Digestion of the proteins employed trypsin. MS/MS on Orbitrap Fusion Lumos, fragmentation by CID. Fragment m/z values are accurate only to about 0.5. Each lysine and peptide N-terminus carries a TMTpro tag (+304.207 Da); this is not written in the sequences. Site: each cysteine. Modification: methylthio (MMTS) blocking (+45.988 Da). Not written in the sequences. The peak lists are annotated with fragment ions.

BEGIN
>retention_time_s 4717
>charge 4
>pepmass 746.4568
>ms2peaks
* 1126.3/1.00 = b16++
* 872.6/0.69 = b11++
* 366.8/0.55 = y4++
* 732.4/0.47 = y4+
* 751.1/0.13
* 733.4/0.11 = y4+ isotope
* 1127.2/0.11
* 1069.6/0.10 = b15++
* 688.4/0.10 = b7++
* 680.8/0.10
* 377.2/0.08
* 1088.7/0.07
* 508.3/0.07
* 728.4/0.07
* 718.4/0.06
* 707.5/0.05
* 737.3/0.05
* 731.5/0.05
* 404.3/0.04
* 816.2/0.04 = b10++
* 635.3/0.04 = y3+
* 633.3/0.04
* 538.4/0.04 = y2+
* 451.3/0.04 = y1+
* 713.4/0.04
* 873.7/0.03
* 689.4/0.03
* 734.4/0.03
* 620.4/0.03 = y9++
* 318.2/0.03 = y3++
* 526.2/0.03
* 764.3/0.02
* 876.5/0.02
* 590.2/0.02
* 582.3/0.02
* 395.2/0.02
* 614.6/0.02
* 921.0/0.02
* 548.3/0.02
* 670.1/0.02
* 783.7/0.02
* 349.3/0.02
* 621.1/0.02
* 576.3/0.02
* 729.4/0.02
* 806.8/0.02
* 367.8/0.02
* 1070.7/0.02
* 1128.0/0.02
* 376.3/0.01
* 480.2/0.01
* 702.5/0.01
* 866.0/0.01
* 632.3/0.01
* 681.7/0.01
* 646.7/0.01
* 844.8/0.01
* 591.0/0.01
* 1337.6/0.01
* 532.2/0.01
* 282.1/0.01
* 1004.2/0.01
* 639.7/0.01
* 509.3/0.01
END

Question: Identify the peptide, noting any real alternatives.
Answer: ALEKEPVPSALPPSLIPPSK
Confidence: firm

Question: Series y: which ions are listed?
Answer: y1, y2, y3, y4 and y9.

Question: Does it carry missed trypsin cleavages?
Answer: Missed cleavages: 1; C-terminal to K4.

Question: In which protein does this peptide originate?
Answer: Epidermal growth factor receptor substrate 15-like 1 (EPS15L1, Q9UBC2), residues 194 to 213.

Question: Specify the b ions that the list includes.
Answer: b7, b10, b11, b15 and b16.